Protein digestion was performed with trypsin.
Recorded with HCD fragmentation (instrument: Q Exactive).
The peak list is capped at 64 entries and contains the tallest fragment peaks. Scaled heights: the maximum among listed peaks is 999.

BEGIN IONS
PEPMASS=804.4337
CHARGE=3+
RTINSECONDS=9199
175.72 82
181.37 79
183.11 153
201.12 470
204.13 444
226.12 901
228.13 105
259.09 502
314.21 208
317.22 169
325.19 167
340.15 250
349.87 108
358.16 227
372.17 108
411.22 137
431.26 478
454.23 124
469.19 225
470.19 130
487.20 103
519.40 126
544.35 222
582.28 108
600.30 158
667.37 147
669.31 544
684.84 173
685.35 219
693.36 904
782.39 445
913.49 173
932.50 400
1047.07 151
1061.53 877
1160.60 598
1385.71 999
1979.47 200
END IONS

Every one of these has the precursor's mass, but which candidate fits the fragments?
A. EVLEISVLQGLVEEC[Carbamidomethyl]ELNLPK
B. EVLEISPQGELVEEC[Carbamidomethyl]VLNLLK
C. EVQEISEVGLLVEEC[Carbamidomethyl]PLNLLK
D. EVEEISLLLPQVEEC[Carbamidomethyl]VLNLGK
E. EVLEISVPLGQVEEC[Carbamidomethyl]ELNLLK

Answer: D, EVEEISLLLPQVEEC[Carbamidomethyl]VLNLGK. Matched b and y fragment ions: 0 for A, 0 for B, 0 for C, 12 for D and 0 for E.

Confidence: very strong
Peak labels:
- 201.12: a2
- 204.13: y2
- 226.12: internal-PQ
- 228.13: internal-QV
- 259.09: internal-EE
- 314.21: internal-ISL
- 317.22: y3
- 325.19: internal-PQV
- 340.15: b3-H2O
- 358.16: b3
- 431.26: y4
- 454.23: internal-PQVE
- 469.19: b4-H2O
- 487.20: b4
- 544.35: y5
- 582.28: b5-H2O
- 669.31: b6-H2O
- 684.84: y12-NH3++
- 685.35: y12-NH3++ 13C
- 693.36: y12++
- 782.39: b7-H2O
- 913.49: b8
- 932.50: y8
- 1061.53: y9
- 1160.60: y10
- 1385.71: y12